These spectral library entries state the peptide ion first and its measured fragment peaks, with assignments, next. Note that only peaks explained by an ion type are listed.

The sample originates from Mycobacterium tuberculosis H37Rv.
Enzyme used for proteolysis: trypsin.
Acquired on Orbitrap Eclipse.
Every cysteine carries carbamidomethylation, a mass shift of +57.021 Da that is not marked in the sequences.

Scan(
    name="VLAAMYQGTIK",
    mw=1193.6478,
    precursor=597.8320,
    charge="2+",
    ions=[(129.102, 0.04, "y1-H2O"), (130.086, 0.02, "y1-NH3"), (136.076, 0.07, "immonium Y"), (147.112, 0.04, "y1"), (157.133, 0.07, "internal LA-CO"), (185.128, 0.08, "internal LA"), (185.165, 0.72, "a2"), (213.160, 0.48, "b2"), (256.165, 0.04, "internal LAA"), (264.134, 0.06, "internal YQ-CO"), (284.197, 0.19, "b3"), (292.130, 0.05, "internal YQ"), (361.245, 0.03, "y3"), (418.267, 0.13, "y4"), (528.315, 0.03, "y5-H2O"), (529.299, 0.06, "y5-NH3"), (546.323, 0.07, "y5"), (709.389, 0.31, "y6"), (840.429, 0.31, "y7"), (911.466, 0.45, "y8"), (964.497, 0.05, "y9-H2O"), (965.485, 0.03, "y9-NH3"), (982.502, 1.00, "y9")]
)
Chance of being right: 0.99

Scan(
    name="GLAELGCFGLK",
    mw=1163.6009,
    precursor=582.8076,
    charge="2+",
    ions=[(120.081, 0.31, "immonium F"), (129.102, 0.09, "y1-H2O"), (130.086, 0.05, "y1-NH3"), (133.042, 0.02, "immonium C(cam)"), (143.118, 0.74, "a2"), (147.113, 0.10, "y1"), (171.113, 0.29, "b2"), (173.092, 0.12, "internal AE-CO"), (177.103, 0.04, "internal FG-CO"), (201.087, 0.29, "internal AE"), (205.096, 0.02, "internal FG"), (242.150, 0.24, "b3"), (260.197, 0.05, "y2"), (300.156, 0.03, "internal ELG"), (314.172, 0.07, "internal LAE"), (317.219, 0.14, "y3"), (343.198, 0.07, "a4"), (365.127, 0.05, "internal GCF"), (371.193, 0.12, "b4"), (397.714, 0.05, "y7(2+)"), (422.150, 0.05, "internal GCFG"), (456.283, 0.05, "a5"), (464.288, 0.17, "y4"), (484.282, 0.02, "b5"), (573.805, 0.06, "parent-H2O(2+)"), (624.319, 0.11, "y5"), (681.340, 1.00, "y6"), (794.424, 0.81, "y7"), (923.466, 0.43, "y8"), (976.490, 0.03, "y9-H2O"), (994.502, 0.52, "y9")]
)
Chance of being right: 0.99

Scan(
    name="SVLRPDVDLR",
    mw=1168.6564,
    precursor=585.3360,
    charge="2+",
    ions=[(112.087, 0.01, "immonium R-NH3"), (158.092, 0.03, "y1-NH3"), (159.112, 0.07, "a2"), (169.097, 0.02, "b2-H2O"), (175.119, 0.15, "y1"), (185.164, 0.08, "internal VL-CO"), (187.107, 0.04, "b2"), (213.088, 0.01, "internal PD"), (213.160, 0.02, "internal VL"), (271.177, 0.04, "y2-NH3"), (288.203, 1.00, "y2"), (312.158, 0.02, "internal PDV"), (427.184, 0.04, "internal PDVD"), (456.295, 0.07, "b4"), (502.297, 0.07, "y4"), (576.823, 0.02, "parent-NH3(2+)"), (668.373, 0.15, "b6"), (696.366, 0.02, "y6-H2O"), (714.378, 0.12, "y6"), (853.449, 0.03, "y7-NH3"), (882.469, 0.93, "b8")]
)
Chance of being right: 0.98